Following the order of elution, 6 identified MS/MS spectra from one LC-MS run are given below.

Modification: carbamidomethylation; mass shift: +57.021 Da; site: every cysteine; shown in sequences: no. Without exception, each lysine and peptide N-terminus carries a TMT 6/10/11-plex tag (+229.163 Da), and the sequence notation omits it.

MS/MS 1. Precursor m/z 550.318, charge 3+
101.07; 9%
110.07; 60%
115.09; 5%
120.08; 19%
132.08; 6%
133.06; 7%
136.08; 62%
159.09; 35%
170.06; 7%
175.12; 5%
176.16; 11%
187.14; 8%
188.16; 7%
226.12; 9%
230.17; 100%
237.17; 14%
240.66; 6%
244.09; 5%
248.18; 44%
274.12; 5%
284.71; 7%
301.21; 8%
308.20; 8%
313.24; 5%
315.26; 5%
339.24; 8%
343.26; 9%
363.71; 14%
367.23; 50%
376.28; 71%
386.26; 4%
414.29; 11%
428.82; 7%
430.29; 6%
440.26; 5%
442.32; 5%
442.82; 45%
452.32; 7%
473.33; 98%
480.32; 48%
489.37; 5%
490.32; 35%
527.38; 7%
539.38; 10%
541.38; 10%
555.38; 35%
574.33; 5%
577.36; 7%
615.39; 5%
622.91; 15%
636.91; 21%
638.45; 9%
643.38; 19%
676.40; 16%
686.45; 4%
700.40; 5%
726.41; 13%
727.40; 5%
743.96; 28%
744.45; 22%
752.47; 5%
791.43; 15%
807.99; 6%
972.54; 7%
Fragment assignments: 376.28 [y1 +K] | 490.32 [y2 +N] | 676.40 [y3 +W] | 791.43 [y4 +D] | 367.23 [b1 +H] | 480.32 [b2 +L] | 240.66 [b2++] | 643.38 [b3 +Y] | 972.54 [b6 +TID] | 726.41 [b4-H2O] | 363.71 [b4-H2O++] | 339.24 [a1] | 452.32 [a2] | 615.39 [a3] | 110.07 [imm(H)] | 136.08 [imm(Y)] | 159.09 [imm(W)] | 230.17 [whole tag]
Putative IDs:
1) HLYTIDWNK selected as M+1 - very high
PTMs: only the fixed ones
Calculated monoisotopic mass: 1646.9186 Da

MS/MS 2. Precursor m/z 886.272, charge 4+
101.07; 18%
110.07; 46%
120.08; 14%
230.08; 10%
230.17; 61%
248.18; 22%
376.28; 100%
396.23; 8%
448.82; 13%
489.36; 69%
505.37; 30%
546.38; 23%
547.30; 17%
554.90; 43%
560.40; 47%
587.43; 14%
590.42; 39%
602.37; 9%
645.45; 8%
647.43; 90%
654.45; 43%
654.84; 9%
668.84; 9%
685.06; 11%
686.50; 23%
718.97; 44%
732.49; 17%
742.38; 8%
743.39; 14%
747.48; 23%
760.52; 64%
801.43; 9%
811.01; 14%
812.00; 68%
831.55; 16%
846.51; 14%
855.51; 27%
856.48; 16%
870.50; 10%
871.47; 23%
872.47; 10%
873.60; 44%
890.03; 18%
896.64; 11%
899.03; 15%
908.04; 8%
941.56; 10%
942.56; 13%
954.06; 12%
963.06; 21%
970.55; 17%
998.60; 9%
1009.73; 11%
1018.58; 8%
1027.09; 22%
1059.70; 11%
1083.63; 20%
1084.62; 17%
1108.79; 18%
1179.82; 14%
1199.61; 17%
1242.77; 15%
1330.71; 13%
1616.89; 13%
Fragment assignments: 376.28 [y1 +K] | 489.36 [y2 +L] | 560.40 [y3 +A] | 647.43 [y4 +S] | 760.52 [y5 +I] | 873.60 [y6 +I] | 1059.70 [y8 +SV] | 587.43 [b1 +K] | 686.50 [b2 +V] | 896.64 [b4 +PI] | 448.82 [b4++] | 505.37 [b5++ +L] | 1108.79 [b6 +V] | 554.90 [b6++] | 1179.82 [b7 +A] | 590.42 [b7++] | 654.45 [b8++ +Q] | 718.97 [b9++ +E] | 747.48 [b10++ +G] | 812.00 [b11++ +E] | 855.51 [b12++ +S] | 899.03 [b13++ +S] | 963.06 [b14++ +Q] | 1027.09 [b15++ +Q] | 1083.63 [b16++ +L] | 546.38 [b6-NH3++] | 846.51 [b12-H2O++] | 890.03 [b13-H2O++] | 954.06 [b14-H2O++] | 1018.58 [b15-NH3++] | 230.08 [int(ND)] | 101.07 [imm(Q)] | 230.17 [whole tag]
Putative IDs:
1) KVPILVAQEGESSQQLNDSSVIISALK selected as M+1 - high
PTMs: only the fixed ones
Calculated monoisotopic mass: 3540.0383 Da

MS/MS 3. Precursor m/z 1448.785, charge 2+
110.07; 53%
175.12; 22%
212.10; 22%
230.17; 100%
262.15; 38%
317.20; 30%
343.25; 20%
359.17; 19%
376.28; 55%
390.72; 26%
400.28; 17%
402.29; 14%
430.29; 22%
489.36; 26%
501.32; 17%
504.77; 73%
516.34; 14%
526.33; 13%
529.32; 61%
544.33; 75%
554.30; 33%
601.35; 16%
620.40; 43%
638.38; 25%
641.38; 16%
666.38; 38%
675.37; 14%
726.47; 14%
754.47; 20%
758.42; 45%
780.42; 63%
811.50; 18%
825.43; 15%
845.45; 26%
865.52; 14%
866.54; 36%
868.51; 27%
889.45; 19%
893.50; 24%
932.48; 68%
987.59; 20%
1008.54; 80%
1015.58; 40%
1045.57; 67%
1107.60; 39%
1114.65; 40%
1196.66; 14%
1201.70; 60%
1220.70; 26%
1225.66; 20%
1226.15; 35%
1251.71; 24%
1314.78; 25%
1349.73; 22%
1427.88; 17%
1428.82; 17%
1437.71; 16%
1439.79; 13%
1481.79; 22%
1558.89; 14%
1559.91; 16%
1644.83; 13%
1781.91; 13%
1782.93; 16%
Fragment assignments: 376.28 [y1 +K] | 489.36 [y2 +L] | 620.40 [y3 +M] | 866.54 [y5 +FV] | 1196.66 [y8 +TND] | 1481.79 [y11 +GEV] | 1781.91 [y13 +HY] | 317.20 [b1 +S] | 430.29 [b2 +I] | 544.33 [b3 +N] | 641.38 [b4 +P] | 754.47 [b5 +L] | 811.50 [b6 +G] | 868.51 [b7 +G] | 1015.58 [b8 +F] | 1114.65 [b9 +V] | 1251.71 [b10 +H] | 932.48 [y14-NH3++] | 1782.93 [b15-H2O] | 402.29 [a2] | 516.34 [a3] | 726.47 [a5] | 987.59 [a8] | 110.07 [imm(H)] | 230.17 [whole tag]
Putative IDs:
1) SINPLGGFVHYGEVTNDFVMLK selected as M+1 - very high
PTMs: only the fixed ones
Calculated monoisotopic mass: 2894.5406 Da

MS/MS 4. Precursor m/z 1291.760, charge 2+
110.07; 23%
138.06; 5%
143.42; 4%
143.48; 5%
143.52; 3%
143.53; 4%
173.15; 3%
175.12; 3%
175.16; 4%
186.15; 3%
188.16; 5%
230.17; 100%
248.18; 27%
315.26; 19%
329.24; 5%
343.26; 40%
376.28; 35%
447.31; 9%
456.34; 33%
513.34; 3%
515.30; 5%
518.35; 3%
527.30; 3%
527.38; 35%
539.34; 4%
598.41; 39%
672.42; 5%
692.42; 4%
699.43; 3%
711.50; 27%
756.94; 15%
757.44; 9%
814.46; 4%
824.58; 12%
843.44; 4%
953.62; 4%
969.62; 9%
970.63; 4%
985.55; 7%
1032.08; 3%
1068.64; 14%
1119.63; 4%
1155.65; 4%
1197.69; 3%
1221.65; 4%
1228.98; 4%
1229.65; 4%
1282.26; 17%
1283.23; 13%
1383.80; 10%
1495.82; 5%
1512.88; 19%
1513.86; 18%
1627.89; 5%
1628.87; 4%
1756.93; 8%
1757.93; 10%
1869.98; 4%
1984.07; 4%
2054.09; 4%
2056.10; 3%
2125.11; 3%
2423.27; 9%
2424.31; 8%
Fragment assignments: 376.28 [y1 +K] | 447.31 [y2 +A] | 518.35 [y3 +A] | 969.62 [y7] | 1383.80 [y12] | 692.42 [y12++] | 1512.88 [y13 +E] | 756.94 [y13++] | 1627.89 [y14 +D] | 814.46 [y14++] | 1756.93 [y15 +E] | 1119.63 [y20++] | 343.26 [b1 +L] | 456.34 [b2 +L] | 527.38 [b3 +A] | 598.41 [b4 +A] | 711.50 [b5 +L] | 824.58 [b6 +L] | 953.62 [b7 +E] | 1068.64 [b8 +D] | 1197.69 [b9 +E] | 1032.08 [b18++] | 1495.82 [y13-NH3] | 315.26 [a1] | 1282.26 [p-NH3++] | 230.17 [whole tag] | 1757.93 [y15 iso1]
Putative IDs:
1) LLAALLEDEGGSGRPLLQAAK selected as M+2 - high
PTMs: only the fixed ones
Calculated monoisotopic mass: 2579.5052 Da

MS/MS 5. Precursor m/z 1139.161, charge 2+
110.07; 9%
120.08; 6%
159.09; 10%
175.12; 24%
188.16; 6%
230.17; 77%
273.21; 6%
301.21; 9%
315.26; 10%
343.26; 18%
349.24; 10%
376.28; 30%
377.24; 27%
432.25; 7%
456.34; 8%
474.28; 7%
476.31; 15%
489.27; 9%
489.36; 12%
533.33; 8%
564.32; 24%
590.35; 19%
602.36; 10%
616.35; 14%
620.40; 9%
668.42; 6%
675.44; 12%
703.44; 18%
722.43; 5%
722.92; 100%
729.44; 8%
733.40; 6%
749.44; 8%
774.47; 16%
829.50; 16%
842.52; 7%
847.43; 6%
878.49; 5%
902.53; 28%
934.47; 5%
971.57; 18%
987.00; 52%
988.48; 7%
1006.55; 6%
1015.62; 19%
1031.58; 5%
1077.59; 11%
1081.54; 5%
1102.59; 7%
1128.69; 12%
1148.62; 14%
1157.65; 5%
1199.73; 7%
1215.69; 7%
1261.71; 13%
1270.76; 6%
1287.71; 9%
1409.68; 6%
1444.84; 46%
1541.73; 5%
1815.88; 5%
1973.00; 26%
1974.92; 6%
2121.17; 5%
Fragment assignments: 376.28 [y1 +K] | 489.36 [y2 +L] | 620.40 [y3 +M] | 749.44 [y4 +E] | 878.49 [y5 +E] | 1006.55 [y6 +Q] | 1077.59 [y7 +A] | 1148.62 [y8 +A] | 1261.71 [y9 +I] | 377.24 [b1 +F] | 476.31 [b2 +V] | 533.33 [b3 +G] | 590.35 [b4 +G] | 703.44 [b5 +I] | 774.47 [b6 +A] | 902.53 [b7 +Q] | 1015.62 [b8 +I] | 1128.69 [b9 +I] | 1199.73 [b10 +A] | 349.24 [a1] | 675.44 [a5] | 120.08 [imm(F)] | 230.17 [whole tag]
Putative IDs:
1) FVGGIAQIIAAQEEMLK selected as M+1 - very high
PTMs: only the fixed ones
Calculated monoisotopic mass: 2275.3016 Da

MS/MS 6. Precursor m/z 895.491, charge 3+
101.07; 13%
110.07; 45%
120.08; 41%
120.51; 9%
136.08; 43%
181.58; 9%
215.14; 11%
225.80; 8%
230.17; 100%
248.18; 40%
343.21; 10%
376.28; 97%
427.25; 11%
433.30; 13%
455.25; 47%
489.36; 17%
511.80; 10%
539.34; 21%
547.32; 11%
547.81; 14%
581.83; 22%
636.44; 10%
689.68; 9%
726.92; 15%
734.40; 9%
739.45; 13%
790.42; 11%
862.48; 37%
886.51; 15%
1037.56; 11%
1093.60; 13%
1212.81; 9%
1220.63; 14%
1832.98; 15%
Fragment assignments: 376.28 [y1 +K] | 539.34 [y2 +Y] | 739.45 [y4 +SL] | 886.51 [y5 +F] | 455.25 [b7++] | 511.80 [b8++ +L] | 1093.60 [b9 +A] | 547.32 [b9++] | 790.42 [b14++] | 581.83 [b10-H2O++] | 110.07 [imm(H)] | 120.08 [imm(F)] | 136.08 [imm(Y)] | 230.17 [whole tag] | 547.81 [b9++ iso1]
Putative IDs:
1) GTHVDLGLASANVDFAFSLYK selected as M+1 - high
PTMs: only the fixed ones
Calculated monoisotopic mass: 2682.4423 Da

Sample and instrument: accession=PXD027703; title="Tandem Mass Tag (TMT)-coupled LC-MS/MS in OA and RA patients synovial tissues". The sample under study is from Homo sapiens. The digestion used trypsin. Spectra from Q Exactive, fragmentation method HCD.